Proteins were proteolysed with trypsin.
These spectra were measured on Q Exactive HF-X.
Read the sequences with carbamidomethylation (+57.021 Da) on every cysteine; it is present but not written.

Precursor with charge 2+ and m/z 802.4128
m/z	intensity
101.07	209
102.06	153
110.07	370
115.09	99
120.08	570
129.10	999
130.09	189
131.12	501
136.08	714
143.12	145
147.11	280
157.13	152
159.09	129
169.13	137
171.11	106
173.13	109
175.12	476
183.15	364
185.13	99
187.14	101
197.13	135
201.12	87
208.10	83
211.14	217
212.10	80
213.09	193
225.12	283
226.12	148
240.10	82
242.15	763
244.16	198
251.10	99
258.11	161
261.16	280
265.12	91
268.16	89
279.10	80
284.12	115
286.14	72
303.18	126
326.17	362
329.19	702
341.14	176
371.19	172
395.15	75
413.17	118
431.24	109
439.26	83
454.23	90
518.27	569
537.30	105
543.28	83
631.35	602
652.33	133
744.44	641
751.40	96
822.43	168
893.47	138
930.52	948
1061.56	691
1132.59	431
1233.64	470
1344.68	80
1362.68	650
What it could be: {"LQETAMWLLSQQR": 0.99}
PTMs: none; Chemical formula: C70H114N20O21S; Monoisotopic mass: 1602.8188 Da; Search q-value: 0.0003; Measured neutral mass: 1602.811 Da
Peak annotations:
930.52  y7
242.15  b2
1061.56  y8
1362.68  y11
744.44  y6
631.35  y5
518.27  y4
175.12  y1
1233.64  y10
1132.59  y9
225.12  b2-NH3
101.07  imm Q
371.19  b3
258.11  int QE
102.06  imm E
159.09  imm W
303.18  y2
431.24  y3
173.13  int LS-CO
454.23  b4-H2O
201.12  int LS
543.28  b5
240.10  int QE-H2O
1344.68  y11-H2O